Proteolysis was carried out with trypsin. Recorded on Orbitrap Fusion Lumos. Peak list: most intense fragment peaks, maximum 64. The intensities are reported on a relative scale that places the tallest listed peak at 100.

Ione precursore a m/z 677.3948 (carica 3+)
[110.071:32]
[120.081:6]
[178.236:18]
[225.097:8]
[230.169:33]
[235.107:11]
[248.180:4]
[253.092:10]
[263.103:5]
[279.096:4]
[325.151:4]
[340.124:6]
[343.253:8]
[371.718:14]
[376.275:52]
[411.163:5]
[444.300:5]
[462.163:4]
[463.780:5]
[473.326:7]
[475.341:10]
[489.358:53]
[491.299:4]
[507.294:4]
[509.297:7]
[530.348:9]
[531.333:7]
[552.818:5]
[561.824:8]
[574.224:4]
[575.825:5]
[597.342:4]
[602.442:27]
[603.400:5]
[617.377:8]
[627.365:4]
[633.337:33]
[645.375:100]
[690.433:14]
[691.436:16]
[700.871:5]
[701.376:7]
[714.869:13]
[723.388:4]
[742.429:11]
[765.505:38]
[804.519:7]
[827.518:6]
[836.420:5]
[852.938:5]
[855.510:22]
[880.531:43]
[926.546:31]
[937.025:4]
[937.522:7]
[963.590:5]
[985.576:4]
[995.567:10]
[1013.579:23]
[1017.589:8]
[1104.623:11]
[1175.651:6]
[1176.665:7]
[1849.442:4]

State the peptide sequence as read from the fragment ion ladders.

A precursor at m/z 677.3948 with charge 3+ means a neutral mass of 2029.163 Da.

y series, reading in from the C-terminus, initial value water plus a proton (19.018):
y1 376.275: +357.257 = K(+229.16)
y2 489.358: +113.083 = L/I
y3 602.442: +113.084 = L/I
y4 765.505: +163.063 = Y
y5 880.531: +115.026 = D
y6 1017.589: +137.058 = H
y7 1104.623: +87.034 = S
y8 1175.651: +71.028 = A
Delta (MH+ - last y): 854.52 = a stretch of undetermined residues

Reading the b ions from the N-terminus, with a proton (1.007) as the start:
b1 343.253: +342.246 = L/I with the terminal +229.16
b2 444.300: +101.047 = T
b3 531.333: +87.033 = S
b4 645.375: +114.042 = N
b5 742.429: +97.054 = P
b6 855.510: +113.081 = L/I
b7 926.546: +71.036 = A
b8 1013.579: +87.033 = S

The peptide matched here is [+229.1629]-LTSNPLASHDYILK[+229.1629]; its mass is calculated as 2029.161 Da. The steps do not tell L from I, so the letters chosen there are not shown by the ladders.

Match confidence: 99%
Annotated peaks: b4 (645.375), y2 (489.358), y1 (376.275), y5 (880.531), y4 (765.505), cleaved tag (230.169), b10²⁺ (633.337), immonium H (110.071), b7 (926.546), y3 (602.442), b8 (1013.579), b6 (855.510), b11²⁺ (714.869), b5 (742.429), y7 (1104.623), int HD (253.092), b8-H2O (995.567), int SH (225.097), a4 (617.377), b1 (343.253), y6 (1017.589), b3 (531.333), y6²⁺ (509.297), a6 (827.518), y8 (1175.651), int SHD (340.124), b9²⁺ (575.825), b2 (444.300), int ASHD (411.163), y7²⁺ (552.818), int DY (279.096), b4-H2O (627.365)